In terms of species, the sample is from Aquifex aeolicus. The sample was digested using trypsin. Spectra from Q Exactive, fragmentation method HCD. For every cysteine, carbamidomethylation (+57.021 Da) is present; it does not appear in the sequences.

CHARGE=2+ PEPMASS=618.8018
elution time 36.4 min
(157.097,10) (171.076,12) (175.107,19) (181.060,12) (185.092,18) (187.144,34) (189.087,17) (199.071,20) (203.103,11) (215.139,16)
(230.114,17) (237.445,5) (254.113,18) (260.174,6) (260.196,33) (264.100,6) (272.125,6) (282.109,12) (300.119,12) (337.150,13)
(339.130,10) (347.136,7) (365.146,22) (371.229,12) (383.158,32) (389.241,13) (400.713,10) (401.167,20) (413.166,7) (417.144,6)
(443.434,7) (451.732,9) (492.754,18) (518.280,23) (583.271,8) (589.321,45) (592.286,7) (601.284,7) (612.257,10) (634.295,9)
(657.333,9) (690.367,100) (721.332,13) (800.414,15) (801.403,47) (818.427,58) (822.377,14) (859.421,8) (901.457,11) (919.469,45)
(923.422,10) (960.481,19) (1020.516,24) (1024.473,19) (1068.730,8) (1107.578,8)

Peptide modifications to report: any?
Nope.

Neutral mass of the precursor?
The expression (m/z − 1.00728) × 2 evaluates to 1235.589 Da.

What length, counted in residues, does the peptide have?
The peptide has 11 residues.

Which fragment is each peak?
y2+ +LK (260.196); y3+ +E (389.241); y4+ +E (518.280); y5+ +A (589.321); y6+ +T (690.367); y7+ +Q (818.427); y8+ +T (919.469); y9+ +T (1020.516); y3-H2O+ (371.229); y7-H2O+ (800.414); y7-NH3+ (801.403); y7-H2O++ (400.713); y8-H2O+ (901.457); y8-NH3++ (451.732); b2-H2O+ (199.071); b3-H2O+ (300.119); b4-H2O+ (401.167); a2+ (189.087); internal TT-CO (175.107); internal TT-H2O (185.092); internal TT (203.103); internal TQ (230.114)

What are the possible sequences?
ESTTQTAEELK
Certainty: 0.99

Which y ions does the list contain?
y2, y3, y4, y5, y6, y7, y8 and y9.

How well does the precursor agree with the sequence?
Error in ppm: +0.7 (calculated m/z 618.8013).

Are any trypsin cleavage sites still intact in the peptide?
None were missed.